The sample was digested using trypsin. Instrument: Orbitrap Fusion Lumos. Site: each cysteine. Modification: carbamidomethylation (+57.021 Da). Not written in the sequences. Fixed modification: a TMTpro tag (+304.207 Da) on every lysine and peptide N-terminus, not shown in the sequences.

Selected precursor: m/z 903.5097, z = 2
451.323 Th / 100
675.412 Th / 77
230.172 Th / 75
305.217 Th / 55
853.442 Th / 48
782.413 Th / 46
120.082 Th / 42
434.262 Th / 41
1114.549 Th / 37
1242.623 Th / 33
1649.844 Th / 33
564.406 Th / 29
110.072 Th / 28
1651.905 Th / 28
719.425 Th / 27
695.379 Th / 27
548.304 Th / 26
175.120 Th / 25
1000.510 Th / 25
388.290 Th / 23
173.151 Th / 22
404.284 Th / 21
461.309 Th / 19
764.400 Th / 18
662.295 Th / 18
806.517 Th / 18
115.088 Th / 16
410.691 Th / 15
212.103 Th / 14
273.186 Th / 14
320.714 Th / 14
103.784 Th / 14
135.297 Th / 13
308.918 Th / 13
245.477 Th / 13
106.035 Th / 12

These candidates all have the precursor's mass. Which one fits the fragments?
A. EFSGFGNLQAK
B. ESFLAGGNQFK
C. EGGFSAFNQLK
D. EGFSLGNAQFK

C fits best. Matched b and y ions per candidate: 2 for A, 2 for B, 11 for C and 2 for D.

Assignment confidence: very strong
Fragment matches: immonium F at 120.082 | intact tag at 305.217 | b1 at 434.262 | y1 at 451.323 | b3 at 548.304 | y2 at 564.406 | b4 at 695.379 | b5-H2O at 764.400 | b5 at 782.413 | y4 at 806.517 | b6 at 853.442 | b7 at 1000.510 | b8 at 1114.549 | b9 at 1242.623